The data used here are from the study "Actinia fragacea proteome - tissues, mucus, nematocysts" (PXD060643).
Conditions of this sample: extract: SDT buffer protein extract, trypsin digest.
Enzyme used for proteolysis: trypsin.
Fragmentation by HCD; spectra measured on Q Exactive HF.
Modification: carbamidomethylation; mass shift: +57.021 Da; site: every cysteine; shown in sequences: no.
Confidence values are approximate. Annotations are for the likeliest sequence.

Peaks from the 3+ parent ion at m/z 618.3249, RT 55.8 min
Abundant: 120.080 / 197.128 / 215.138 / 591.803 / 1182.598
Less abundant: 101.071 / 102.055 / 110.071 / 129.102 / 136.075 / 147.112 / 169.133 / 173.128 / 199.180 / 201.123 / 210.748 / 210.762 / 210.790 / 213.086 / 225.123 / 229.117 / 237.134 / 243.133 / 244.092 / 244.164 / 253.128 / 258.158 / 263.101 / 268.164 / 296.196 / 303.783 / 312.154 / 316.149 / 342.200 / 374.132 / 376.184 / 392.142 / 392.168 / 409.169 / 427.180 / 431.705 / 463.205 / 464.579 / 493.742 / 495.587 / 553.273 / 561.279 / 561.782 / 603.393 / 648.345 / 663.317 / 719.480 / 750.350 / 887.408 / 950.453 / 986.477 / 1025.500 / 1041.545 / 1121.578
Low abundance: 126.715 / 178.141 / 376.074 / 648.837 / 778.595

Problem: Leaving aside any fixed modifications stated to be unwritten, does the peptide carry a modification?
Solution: Nope.

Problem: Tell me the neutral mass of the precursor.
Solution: The calculation (m/z − 1.00728) × 3 returns 1851.953 Da.

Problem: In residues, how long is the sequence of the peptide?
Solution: 17 amino acid residues.

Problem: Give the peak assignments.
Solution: 392.17 [y3+] | 463.21 [y4+] | 663.32 [y6+] | 750.35 [y7+] | 887.41 [y8+] | 986.48 [y9+] | 493.74 [y9++] | 1182.60 [y11+] | 591.80 [y11++] | 648.35 [y12++] | 243.13 [b2+] | 225.12 [b2-H2O+] | 312.15 [b3-H2O+] | 427.18 [b4-H2O+] | 102.06 [a1+] | 215.14 [a2+] | 296.20 [int PVV] | 316.15 [int LSD] | 342.20 [int DII] | 110.07 [immonium H]

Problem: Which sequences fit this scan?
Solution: ELSDIIPVVHSSIAGCR
ID confidence: 99%

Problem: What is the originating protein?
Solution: Eukaryotic translation initiation factor 6 (LOC116293109, A0A6P8HKQ6, Actinia tenebrosa), residues 41 to 57.